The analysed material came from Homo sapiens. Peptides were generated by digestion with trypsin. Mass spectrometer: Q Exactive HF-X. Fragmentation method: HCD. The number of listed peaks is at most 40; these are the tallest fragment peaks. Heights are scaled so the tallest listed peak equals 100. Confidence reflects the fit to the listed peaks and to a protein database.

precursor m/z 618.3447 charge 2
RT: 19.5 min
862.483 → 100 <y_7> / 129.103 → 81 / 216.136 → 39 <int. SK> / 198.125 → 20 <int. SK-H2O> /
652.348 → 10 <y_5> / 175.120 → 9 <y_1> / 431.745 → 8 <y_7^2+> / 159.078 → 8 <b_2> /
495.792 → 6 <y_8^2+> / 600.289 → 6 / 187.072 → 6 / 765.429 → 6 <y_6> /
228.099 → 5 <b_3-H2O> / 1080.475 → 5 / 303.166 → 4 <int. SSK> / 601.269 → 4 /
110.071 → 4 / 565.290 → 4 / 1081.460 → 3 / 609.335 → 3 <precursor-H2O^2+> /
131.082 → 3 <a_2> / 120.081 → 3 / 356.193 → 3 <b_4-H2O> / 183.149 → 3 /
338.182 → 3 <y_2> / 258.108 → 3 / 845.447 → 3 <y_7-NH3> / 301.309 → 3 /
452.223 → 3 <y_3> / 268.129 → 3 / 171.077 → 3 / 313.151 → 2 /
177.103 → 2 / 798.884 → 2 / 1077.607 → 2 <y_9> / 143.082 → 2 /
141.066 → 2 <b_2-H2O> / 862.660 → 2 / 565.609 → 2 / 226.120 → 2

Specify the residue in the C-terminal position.
R, arginine.

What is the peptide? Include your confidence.
ASSKPISINYR, confident

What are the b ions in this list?
b2.

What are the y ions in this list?
y1, y2, y3, y5, y6, y7, y8 and y9.